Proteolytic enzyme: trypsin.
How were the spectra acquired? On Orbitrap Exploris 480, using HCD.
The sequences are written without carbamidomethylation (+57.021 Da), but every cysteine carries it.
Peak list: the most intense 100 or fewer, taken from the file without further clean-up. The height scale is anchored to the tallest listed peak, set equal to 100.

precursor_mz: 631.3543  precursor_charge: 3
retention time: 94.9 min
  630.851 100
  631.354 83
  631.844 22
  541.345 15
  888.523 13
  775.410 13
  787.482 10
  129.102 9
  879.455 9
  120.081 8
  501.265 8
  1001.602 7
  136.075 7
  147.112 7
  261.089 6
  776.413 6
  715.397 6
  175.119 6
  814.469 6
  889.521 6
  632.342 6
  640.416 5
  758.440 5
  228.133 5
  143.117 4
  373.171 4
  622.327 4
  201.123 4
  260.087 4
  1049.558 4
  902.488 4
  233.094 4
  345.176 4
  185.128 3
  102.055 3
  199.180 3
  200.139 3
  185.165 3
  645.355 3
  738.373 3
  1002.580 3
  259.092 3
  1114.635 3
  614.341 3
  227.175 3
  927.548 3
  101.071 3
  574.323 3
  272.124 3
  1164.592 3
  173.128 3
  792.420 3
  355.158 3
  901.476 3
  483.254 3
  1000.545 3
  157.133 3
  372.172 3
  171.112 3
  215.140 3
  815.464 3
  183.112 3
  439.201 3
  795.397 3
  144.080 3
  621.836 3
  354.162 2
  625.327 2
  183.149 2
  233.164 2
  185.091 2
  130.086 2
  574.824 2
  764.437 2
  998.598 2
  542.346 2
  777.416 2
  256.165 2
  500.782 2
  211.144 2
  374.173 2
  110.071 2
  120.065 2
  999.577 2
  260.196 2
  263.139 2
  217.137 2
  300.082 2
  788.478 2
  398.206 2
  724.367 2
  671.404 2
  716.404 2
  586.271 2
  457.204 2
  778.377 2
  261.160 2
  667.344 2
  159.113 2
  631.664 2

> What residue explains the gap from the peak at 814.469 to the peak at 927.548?
Subtraction gives 113.079, which matches the residue mass of leucine or isoleucine (L/I) (113.084).

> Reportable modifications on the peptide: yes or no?
None.

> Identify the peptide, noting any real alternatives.
INPADNVAVAIVTLPAGEK, probability 99%

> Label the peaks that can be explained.
102.055 [imm. E] | 129.102 [y1-H2O] | 130.086 [y1-NH3] | 147.112 [y1] | 200.139 [a2] | 228.133 [b2] | 483.254 [y5-H2O] | 501.265 [y5] | 631.354 [precursor+++] | 715.397 [y7] | 716.404 [y7 iso1] | 724.367 [b7] | 778.377 [b8-NH3] | 795.397 [b8] | 814.469 [y8] | 927.548 [y9]
Probable co-eluting peptide: VDGLSFDILER (2+), giving 175.119 [y1] | 272.124 [b3] | 645.355 [y5] | 792.420 [y6] | 879.455 [y7] | 1049.558 [y9] | 1164.592 [y10]